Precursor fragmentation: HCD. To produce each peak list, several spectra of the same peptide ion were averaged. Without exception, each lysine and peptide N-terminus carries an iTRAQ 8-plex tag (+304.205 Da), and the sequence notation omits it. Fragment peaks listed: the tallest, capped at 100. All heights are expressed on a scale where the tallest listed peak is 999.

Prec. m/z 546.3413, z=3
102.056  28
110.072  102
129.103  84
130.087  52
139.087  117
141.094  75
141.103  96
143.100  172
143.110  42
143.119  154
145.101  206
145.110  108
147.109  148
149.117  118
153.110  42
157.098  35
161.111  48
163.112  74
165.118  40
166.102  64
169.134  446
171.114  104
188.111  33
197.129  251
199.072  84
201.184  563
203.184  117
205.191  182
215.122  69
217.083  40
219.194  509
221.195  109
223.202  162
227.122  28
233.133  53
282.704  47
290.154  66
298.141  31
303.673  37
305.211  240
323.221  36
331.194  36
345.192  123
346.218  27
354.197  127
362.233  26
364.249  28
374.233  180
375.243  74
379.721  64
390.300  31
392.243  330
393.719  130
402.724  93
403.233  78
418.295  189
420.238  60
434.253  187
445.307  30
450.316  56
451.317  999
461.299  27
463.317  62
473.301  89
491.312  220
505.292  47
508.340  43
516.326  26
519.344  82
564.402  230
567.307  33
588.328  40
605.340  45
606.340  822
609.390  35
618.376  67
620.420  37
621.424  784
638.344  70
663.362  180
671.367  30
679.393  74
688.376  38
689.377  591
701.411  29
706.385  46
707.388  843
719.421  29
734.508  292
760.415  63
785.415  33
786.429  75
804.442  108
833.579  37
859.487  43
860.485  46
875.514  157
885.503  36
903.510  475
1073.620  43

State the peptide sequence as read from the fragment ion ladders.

Precursor m/z 546.3413, charge 3+, neutral mass 1636.002 Da.

We read the y series from the C-terminus, starting from water plus a proton (19.018):
y1 451.317: +432.299 = K(+304.21)
y2 564.402: +113.085 = L/I
y3 621.424: +57.022 = G
y4 734.508: +113.084 = L/I
y5 833.579: +99.071 = V
The last y ion falls 803.43 short of MH+, which corresponds to an open gap

From the N-terminus, the b series, with one proton (1.007) as its origin:
b1 392.243: +391.236 = S with the terminal +304.21
b2 491.312: +99.069 = V
b3 606.340: +115.028 = D
b4 707.388: +101.048 = T
b5 804.442: +97.054 = P
b6 903.510: +99.068 = V
b8 1073.620: +170.110 = a gap consistent with A + V, or G + L/I
What is left from the last b ion to MH+ less water: 545.38 = a gap consistent with K(+304.21) + L/I

The assignment is SVDTPVIGLK, and calculation gives its mass as 1636.002 Da. The masses do not tell L from I, so that choice is not read from the ladders.

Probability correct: 99%
Identified fragments: y1+ +K at 451.317, y2+ +L at 564.402, y2++ at 282.704, y3+ +G at 621.424, y4+ +I at 734.508, y5+ +V at 833.579, b1+ +S at 392.243, b2+ +V at 491.312, b3+ +D at 606.340, b4+ +T at 707.388, b5+ +P at 804.442, b6+ +V at 903.510, b8+ +IG at 1073.620, b2-H2O+ at 473.301, b3-H2O+ at 588.328, b4-H2O+ at 689.377, b5-H2O+ at 786.429, b6-H2O+ at 885.503, a1+ at 364.249, a2+ at 463.317, a4+ at 679.393, a6+ at 875.514, int(IG-CO) at 143.119, int(PV-CO) at 169.134, int(IG) at 171.114, int(PV) at 197.129, int(DT-H2O) at 199.072, int(DT) at 217.083, whole tag at 305.211